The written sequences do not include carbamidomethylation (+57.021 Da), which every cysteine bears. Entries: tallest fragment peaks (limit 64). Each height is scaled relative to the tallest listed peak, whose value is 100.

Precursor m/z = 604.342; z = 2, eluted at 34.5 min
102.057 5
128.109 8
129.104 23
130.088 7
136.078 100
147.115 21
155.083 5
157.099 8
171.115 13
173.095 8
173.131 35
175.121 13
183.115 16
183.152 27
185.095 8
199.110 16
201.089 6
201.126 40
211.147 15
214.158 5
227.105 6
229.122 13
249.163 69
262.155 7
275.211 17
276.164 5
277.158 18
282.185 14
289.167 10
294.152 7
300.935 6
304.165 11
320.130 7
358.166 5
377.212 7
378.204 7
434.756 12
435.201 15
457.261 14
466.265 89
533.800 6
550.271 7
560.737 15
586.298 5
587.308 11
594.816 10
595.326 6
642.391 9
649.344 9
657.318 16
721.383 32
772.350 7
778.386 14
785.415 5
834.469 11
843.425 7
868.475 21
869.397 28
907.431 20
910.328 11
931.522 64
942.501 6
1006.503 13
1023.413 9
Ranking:
1) YLPLTETDKK: very high
Modifications: none; Elemental formula: C55H90N12O18; Monoisotopic mass: 1206.6496 Da; Explained intensity: 50%; Bonds covered: 5 of 9; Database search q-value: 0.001; Taxon: Brochothrix thermosphacta; Observed mass: 1206.669 Da; Stretches of unproven order: Y1-L2, T5-D8
Assigned peaks:
Y immonium 136.078
y8^2+ 466.265
a2 249.163
y8 931.522
y6 721.383
internal LP-28 183.152
y1-18 129.104
y1 147.115
b2 277.158
y2 275.211
internal PLTETD 657.318
internal LP 211.147
y8-18^2+ 457.261
y7 834.469
y1-17 130.088
E immonium 102.057
Likely co-fragmented peptide: VTVEEVNAAM(+15.99)K, 2+, precursor 603.81. Ions: b2 201.126, y2 294.152, y5 550.271, y6 649.344, y7 778.386, y8 907.431, y9 1006.503

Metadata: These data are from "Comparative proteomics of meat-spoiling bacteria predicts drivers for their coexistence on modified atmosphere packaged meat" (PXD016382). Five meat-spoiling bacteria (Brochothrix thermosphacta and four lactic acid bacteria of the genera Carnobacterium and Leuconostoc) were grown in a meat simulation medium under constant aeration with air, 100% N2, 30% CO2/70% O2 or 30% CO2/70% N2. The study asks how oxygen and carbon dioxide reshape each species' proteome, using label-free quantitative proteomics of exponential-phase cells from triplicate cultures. The sample: material: bacterial cells; medium: meat simulation medium; time: exponential growth phase. Proteins were proteolysed with trypsin. Setup: Q Exactive HF-X, HCD.